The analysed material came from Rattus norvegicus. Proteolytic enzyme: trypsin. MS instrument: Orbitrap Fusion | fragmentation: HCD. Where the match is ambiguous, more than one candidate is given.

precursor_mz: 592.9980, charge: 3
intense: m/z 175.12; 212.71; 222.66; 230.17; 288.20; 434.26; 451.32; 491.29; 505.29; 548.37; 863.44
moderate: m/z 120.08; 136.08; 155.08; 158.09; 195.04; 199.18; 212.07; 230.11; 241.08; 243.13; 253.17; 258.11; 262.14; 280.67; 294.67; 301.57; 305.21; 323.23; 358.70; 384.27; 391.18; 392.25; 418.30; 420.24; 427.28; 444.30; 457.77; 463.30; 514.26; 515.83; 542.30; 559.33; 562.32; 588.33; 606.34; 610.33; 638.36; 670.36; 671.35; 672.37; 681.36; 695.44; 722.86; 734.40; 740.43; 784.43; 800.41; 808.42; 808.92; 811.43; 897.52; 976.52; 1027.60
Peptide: (tmtpro)-EATQELIEDLRR
Chance of being right: 99%
Could also be: -
PTMs: a TMTpro tag on the N-terminus
Formula: C69[13C]7H130N20[15N]2O26
Calculated monoisotopic mass: 1775.9702 Da
Share of listed intensity explained: 46%
Bonds covered: 9 of 11
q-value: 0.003
Organism: Rattus norvegicus
Measured neutral mass: 1775.972 Da
Explained peaks: y1 +R (175.12) | y3 +LR (444.30) | y3²⁺ (222.66) | y4 +D (559.33) | y7²⁺ +LIE (457.77) | y11²⁺ (672.37) | b1 +(tmtpro)-E (434.26) | b2 +A (505.29) | b3 +T (606.34) | b4 +Q (734.40) | b5 +E (863.44) | b6 +L (976.52) | y1-NH3 (158.09) | y3-NH3 (427.28) | y4-NH3 (542.30) | y5-H2O (670.36) | y5-NH3 (671.35) | y6-NH3 (784.43) | y7-NH3 (897.52) | b3-H2O (588.33) | TQ internal (230.11) | EL internal (243.13) | QE internal (258.11) | EDLR internal (514.26) | tag ion (305.21)